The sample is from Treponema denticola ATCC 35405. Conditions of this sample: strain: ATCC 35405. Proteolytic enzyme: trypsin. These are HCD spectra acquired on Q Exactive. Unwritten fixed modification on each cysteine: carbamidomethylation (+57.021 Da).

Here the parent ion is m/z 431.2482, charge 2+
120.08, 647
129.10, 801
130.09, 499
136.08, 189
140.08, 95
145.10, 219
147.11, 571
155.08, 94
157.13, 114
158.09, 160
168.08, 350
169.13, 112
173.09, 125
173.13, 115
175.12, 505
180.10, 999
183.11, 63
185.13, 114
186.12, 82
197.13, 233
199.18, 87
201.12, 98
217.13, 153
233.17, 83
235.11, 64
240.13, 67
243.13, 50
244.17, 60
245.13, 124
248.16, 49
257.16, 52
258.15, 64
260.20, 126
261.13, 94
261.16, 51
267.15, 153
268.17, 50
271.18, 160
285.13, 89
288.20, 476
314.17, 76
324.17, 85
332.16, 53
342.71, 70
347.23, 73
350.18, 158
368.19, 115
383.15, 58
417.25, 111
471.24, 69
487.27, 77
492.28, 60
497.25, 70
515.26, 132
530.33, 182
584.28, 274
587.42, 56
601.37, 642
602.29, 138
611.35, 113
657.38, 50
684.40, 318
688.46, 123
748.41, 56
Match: LM(ox)ALELR (99%)
Modifications: oxidation on M2
Chemical formula: C37H68N10O11S
Theoretical neutral mass: 860.4790 Da
Precursor mass error: +3.3 ppm
Share of listed intensity explained: 27%
Bond coverage: 6 of 6
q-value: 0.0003
Protein: Flagellar protein FlbB (TDE_1334, Q73N22)
Order not fixed by the main ion series: none
Peak annotations: y1-17 158.09 | y1 175.12 | b2-64 197.13 | b2 261.13 | b3-64 268.17 | y2-17 271.18 | y2 288.20 | internal-ALE 314.17 | b3 332.16 | y3 417.25 | y4 530.33 | y5 601.37 | y6-64 684.40 | y6 748.41